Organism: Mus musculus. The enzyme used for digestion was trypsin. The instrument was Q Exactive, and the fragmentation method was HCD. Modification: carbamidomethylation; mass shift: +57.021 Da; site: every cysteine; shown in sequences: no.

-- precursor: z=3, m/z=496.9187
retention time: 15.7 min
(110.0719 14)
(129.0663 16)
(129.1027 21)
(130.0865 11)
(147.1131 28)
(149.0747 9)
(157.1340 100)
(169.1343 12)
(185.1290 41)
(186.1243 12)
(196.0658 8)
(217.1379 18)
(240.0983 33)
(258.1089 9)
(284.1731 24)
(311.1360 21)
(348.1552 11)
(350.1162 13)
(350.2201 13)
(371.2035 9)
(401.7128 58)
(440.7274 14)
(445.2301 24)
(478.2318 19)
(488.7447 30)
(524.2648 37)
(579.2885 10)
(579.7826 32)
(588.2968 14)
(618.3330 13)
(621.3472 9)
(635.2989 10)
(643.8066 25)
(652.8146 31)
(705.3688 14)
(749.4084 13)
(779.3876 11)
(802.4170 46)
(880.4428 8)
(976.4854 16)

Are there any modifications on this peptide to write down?
No, there is none to report.

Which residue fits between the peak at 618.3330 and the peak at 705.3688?
The interval measures 87.0358 and matches serine (S), residue mass 87.0320.

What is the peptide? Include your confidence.
ALEQASSPSGNGSRK (prob. 99%)

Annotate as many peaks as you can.
  129.1027 y1-H2O
  130.0865 y1-NH3
  147.1131 y1
  157.1340 a2
  185.1290 b2
  240.0983 internal EQ-H2O
  258.1089 internal EQ
  401.7128 y8^2
  445.2301 y9^2
  488.7447 y10^2
  524.2648 y11^2
  579.2885 y12-H2O^2
  579.7826 y12-NH3^2
  588.2968 y12^2
  618.3330 y6
  643.8066 y13-H2O^2
  652.8146 y13^2
  705.3688 y7
  802.4170 y8
  976.4854 y10

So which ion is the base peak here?
The peak at m/z 157.1340 is assigned to a2, which represents the first 2 residues (AL), charge 1+, minus CO.

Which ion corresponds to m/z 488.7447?
The peak at m/z 488.7447 comes from y10^2, that is, the last 10 residues (SSPSGNGSRK), charge 2+.

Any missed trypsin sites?
1 missed: after R14.